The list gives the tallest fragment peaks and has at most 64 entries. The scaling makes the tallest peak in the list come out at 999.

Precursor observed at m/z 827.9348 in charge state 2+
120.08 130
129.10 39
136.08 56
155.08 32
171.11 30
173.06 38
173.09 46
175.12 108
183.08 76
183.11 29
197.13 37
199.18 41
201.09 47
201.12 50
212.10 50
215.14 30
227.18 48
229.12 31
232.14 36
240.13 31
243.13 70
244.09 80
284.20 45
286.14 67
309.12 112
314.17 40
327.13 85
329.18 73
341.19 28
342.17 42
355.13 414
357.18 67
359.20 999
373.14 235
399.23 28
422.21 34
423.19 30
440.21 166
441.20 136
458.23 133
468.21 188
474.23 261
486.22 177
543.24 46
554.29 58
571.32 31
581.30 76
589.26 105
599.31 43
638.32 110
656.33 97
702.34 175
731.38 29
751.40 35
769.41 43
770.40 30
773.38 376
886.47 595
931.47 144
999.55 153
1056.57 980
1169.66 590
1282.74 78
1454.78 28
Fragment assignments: [(175.12, "y1 +R"), (359.20, "y3 +PS"), (474.23, "y4 +D"), (589.26, "y5 +D"), (702.34, "y6 +L"), (773.38, "y7 +A"), (886.47, "y8 +L"), (999.55, "y9 +I"), (1056.57, "y10 +G"), (1169.66, "y11 +L"), (1282.74, "y12 +I"), (1454.78, "y14 +GD"), (201.09, "b2 +EA"), (373.14, "b4 +GD"), (486.22, "b5 +I"), (599.31, "b6 +L"), (656.33, "b7 +G"), (769.41, "b8 +I"), (341.19, "y3-18"), (342.17, "y3-17"), (183.08, "b2-18"), (355.13, "b4-18"), (468.21, "b5-18"), (581.30, "b6-18"), (638.32, "b7-18"), (751.40, "b8-18"), (173.09, "a2"), (458.23, "a5"), (171.11, "internal LG"), (173.06, "internal GD"), (199.18, "internal IL-28"), (201.12, "internal DI-28"), (227.18, "internal IL"), (229.12, "internal DI"), (244.09, "internal AGD"), (284.20, "internal ILG"), (286.14, "internal GDI"), (357.18, "internal AGDI"), (399.23, "internal GDIL"), (441.20, "internal LDDP")]
Ranked matches:
1. EAGDILGILALDDPSR (0.99)
Elemental formula: C71H119N19O26
Monoisotopic mass: 1653.8574 Da
Precursor error: -1.4 ppm
Share of listed intensity explained: 83%
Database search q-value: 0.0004
Protein match: Biotin carboxylase (SMACR_09567, A0A8S8ZG96)
Organism: Sordaria macrospora
Cleavage: one end was not made by the enzyme

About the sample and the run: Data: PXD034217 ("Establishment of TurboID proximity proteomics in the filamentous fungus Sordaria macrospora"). The sample was taken from Sordaria macrospora. Recorded for this sample: material: mycelium; medium: Sordaria Westergaard's medium with 50 nM biotin and 40 mg/L arginine; time: 4 days growth; treatment: biotin boost 10 µM, 30 min; extract: biotin affinity purification (Strep-Tactin). The sample was digested using trypsin. What were the spectra measured on? Q Exactive HF. Peaks come from MaxQuant's processed lists, in which most multiply charged fragments are given as 1+.